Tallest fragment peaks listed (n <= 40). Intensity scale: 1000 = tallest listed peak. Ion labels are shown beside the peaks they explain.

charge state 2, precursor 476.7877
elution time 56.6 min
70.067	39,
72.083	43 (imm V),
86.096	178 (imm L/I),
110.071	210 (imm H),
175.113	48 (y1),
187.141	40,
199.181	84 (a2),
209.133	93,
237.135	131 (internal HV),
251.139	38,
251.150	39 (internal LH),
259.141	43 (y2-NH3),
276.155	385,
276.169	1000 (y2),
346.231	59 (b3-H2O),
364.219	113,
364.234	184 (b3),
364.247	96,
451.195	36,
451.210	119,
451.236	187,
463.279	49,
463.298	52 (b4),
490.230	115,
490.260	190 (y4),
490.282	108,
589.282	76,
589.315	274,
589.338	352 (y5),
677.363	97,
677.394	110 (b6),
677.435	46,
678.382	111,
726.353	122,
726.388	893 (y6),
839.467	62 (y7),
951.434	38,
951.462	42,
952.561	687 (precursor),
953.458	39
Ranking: {"LLHVVDTR": "99%"}
Chemical formula: C42H73N13O12
Error: +11.2 ppm
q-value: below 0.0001
Protein's organism: Limosilactobacillus reuteri
Observed mass: 951.561 Da
Order not shown by the fragments: V5-D6

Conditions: The study characterizes membrane vesicles shed by Lactobacillus species and compares the protein content of purified vesicles with that of the producing cell pellets. Vesicles and pellets were harvested at 60 h from anaerobic MRS cultures in biological triplicate and analysed by shotgun proteomics. Conditions of this sample: organism: Lactobacillus reuteri; strain: ATCC 23272; material: cell pellet; time: 60 h growth; medium: MRS broth, anaerobic. Peptides were produced with trypsin as the protease. The instrument in this experiment was TripleTOF 5600.